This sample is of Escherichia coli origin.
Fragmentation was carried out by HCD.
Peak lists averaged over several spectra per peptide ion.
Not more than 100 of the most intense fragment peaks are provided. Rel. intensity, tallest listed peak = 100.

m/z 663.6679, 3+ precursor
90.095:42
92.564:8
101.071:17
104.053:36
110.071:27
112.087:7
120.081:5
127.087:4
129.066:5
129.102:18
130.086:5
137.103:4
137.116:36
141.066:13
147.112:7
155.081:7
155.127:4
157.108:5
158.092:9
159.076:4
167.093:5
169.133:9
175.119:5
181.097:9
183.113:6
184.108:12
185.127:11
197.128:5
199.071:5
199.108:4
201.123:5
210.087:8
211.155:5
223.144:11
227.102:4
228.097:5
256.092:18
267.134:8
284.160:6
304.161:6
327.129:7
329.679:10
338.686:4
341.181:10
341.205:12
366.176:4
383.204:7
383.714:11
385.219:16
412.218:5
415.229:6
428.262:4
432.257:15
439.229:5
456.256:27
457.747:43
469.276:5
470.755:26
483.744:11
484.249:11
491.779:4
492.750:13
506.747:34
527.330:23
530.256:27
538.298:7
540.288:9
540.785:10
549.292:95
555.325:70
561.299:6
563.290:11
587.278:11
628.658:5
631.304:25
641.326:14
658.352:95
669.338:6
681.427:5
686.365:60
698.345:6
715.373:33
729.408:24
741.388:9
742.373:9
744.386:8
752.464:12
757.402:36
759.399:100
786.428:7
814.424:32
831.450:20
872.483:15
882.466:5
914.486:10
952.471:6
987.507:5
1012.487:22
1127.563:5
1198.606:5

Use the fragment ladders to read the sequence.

The neutral mass is 1987.982 Da for the 3+ precursor at m/z 663.6679.

y ladder (C-terminus first), start = water + proton (19.018):
y1 147.112: +128.094 = K
y3 432.257: +285.145 = maybe E + R, or V + W; order not shown
y4 561.299: +129.042 = E
y5 658.352: +97.053 = P
y6 759.399: +101.047 = T
y7 872.483: +113.084 = L/I
y8 987.507: +115.024 = D
From the end of the y ladder to the whole peptide (MH+): 1001.48 = a gap that this step does not resolve

Stepping through the b ions from the N-terminus, beginning from a proton (1.007):
b(n) 385.219: +384.212 = a gap that this step does not resolve
b(n) 456.256: +71.037 = A
b(n) 555.325: +99.069 = V
b(n) 686.365: +131.040 = M
b(n) 757.402: +71.037 = A
b(n) 814.424: +57.022 = G

b 814.424 plus y 987.507 differs from the neutral mass plus two protons by 188.07 = maybe G + M, or S + T; order not shown

That gives {384.212}AVMAG{188.07}DLTPE{285.145}K; these steps do not settle the rest. L stands for leucine or isoleucine, which have the same mass.

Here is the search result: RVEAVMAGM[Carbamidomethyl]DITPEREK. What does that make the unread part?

- RVE: calculated 384.212, observed 384.212
- M[Carbamidomethyl]: calculated 188.062, observed 188.07
- RE: calculated 285.144, observed 285.145
Its calculated mass is 1987.982 Da, and the precursor gives 1987.982.

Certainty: 99%
Matched peaks: {"y1": 147.112, "y3": 432.257, "y4": 561.299, "y5": 658.352, "y5++": 329.679, "y6": 759.399, "y7": 872.483, "y8": 987.507, "b3": 385.219, "b4": 456.256, "b5": 555.325, "b6": 686.365, "b7": 757.402, "b8": 814.424, "y1-H2O": 129.102, "y1-NH3": 130.086, "y3-NH3": 415.229, "y5-NH3": 641.326, "y6-H2O": 741.388, "y6-NH3": 742.373, "b2-NH3++": 120.081, "b3-H2O++": 184.108, "b4-NH3": 439.229, "b5-NH3": 538.298, "b6-NH3": 669.338, "a4": 428.262, "a5": 527.330, "a7": 729.408, "a8": 786.428, "int AG-CO": 101.071, "int AG": 129.066, "int TP-H2O": 181.097, "int TP": 199.108, "int PE": 227.102, "int PER": 383.204, "int TPER": 484.249, "immonium M": 104.053, "immonium R-NH3": 112.087}